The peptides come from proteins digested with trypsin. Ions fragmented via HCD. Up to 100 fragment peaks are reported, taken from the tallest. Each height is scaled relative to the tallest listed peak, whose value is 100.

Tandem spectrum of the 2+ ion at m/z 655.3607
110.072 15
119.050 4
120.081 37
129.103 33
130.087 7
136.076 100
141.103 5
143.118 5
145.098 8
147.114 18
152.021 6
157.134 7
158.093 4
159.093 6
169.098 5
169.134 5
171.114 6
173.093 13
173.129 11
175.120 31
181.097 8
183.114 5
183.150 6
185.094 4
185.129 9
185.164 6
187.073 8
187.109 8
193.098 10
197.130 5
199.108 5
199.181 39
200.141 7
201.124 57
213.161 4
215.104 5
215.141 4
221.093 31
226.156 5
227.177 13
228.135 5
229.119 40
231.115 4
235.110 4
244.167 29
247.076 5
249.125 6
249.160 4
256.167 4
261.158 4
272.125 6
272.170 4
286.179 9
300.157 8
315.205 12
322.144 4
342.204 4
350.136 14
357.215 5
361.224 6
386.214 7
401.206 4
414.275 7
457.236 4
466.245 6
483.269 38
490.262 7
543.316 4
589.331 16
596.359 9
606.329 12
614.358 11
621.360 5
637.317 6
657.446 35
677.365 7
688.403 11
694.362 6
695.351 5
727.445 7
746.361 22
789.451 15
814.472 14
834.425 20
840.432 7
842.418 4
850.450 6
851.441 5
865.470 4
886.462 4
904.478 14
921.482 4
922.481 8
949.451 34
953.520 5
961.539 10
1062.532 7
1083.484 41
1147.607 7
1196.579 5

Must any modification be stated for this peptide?
No modifications to list.

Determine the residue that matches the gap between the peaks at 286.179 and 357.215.
The observed gap, 71.036, agrees with the residue mass of alanine (A), 71.037.

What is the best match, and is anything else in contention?
TALALYAPTFNK
P(correct): 0.99

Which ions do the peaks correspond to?
immonium Y at 136.08 | immonium F at 120.08 | y1-H2O at 129.10 | y1 at 147.11 | b2 at 173.09 | y5 at 606.33 | b3 at 286.18 | a2 at 145.10 | y1-NH3 at 130.09 | y6 at 677.37 | y7 at 840.43 | y8 at 953.52 | b4 at 357.22 | y2 at 261.16
Probably co-isolated: YGEFSLAEVAPK, 2+, precursor 655.83. Ions: b2 at 221.09 | y2 at 244.17 | y3 at 315.21 | b3 at 350.14 | y4 at 414.28 | y5 at 543.32 | y6 at 614.36 | y7 at 727.45 | y8 at 814.47 | y9 at 961.54 | y11 at 1147.61